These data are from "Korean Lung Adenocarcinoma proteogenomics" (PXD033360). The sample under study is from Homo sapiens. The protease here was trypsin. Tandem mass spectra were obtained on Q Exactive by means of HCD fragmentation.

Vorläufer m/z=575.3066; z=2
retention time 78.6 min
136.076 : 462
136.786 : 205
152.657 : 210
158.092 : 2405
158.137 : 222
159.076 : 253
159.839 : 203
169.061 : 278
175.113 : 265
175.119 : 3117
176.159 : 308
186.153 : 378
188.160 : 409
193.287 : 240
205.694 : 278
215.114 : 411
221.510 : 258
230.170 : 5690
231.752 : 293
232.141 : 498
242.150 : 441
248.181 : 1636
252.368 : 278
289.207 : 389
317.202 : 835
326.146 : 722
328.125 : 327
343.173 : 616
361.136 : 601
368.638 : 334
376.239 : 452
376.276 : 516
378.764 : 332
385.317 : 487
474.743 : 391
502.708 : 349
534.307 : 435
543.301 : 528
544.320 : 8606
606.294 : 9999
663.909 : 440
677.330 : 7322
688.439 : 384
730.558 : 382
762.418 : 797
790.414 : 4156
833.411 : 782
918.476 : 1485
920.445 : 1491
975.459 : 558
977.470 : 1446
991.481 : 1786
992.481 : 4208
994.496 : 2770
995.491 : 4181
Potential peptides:
1) (+229.16)-SSSDALQGR - confident, 98%
Modified residues: a TMT 6/10/11-plex tag on the N-terminus
Precursor mass error: -0.2 ppm
Explained intensity: 63%
Backbone bonds with an ion: 6 of 8
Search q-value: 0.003
Taxon: Homo sapiens
Neutral mass: 1148.599 Da
Order not shown by the fragments: S2-D4
Fragment annotation:
b4 606.29
y5 544.32
b5 677.33
whole tag 230.17
b6 790.41
y1 175.12
y1-NH3 158.09
b7 918.48
b1 317.20
a6 762.42
y8 833.41
y3-NH3 343.17
SSDA internal 361.14
y2 232.14
a2 376.24
LQ internal 242.15
y2-NH3 215.11
a1 289.21